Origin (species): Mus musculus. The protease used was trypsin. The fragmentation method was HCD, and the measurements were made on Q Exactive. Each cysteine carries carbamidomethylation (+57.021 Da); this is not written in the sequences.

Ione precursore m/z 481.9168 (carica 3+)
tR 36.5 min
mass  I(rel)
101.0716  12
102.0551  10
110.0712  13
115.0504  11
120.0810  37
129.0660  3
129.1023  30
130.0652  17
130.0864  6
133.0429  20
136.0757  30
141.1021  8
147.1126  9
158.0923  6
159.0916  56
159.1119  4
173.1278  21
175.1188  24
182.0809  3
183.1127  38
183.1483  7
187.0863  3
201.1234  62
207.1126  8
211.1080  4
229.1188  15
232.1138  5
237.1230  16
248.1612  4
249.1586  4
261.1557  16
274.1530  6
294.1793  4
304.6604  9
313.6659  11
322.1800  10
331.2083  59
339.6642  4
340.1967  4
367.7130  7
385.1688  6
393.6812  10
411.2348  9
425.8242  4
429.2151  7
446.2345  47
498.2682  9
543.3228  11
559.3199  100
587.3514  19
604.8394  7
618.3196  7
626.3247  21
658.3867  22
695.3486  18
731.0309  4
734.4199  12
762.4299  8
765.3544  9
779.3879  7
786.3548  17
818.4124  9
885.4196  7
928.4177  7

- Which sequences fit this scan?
  K[GG]PASQCVLDGVR
Confidence in the match: secure
Also possible: none in contention

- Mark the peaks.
  101.0716 imm. Q | 133.0429 imm. C(cam) | 158.0923 y1-NH3+ | 175.1188 y1+ | 304.6604 b5-H2O++ | 313.6659 b5++ | 331.2083 y3+ | 340.1967 b2+ | 385.1688 b6-NH3++ | 393.6812 b6++ | 411.2348 b3+ | 446.2345 y4+ | 498.2682 b4+ | 559.3199 y5+ | 626.3247 b5+ | 658.3867 y6+ | 786.3548 b6+ | 818.4124 y7+ | 885.4196 b7+

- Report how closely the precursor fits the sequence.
  From the calculated m/z, 481.9173, an error of -1.0 ppm follows.

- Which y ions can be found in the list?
  y1, y3, y4, y5, y6 and y7.

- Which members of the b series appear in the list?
  b2, b3, b4, b5, b6 and b7.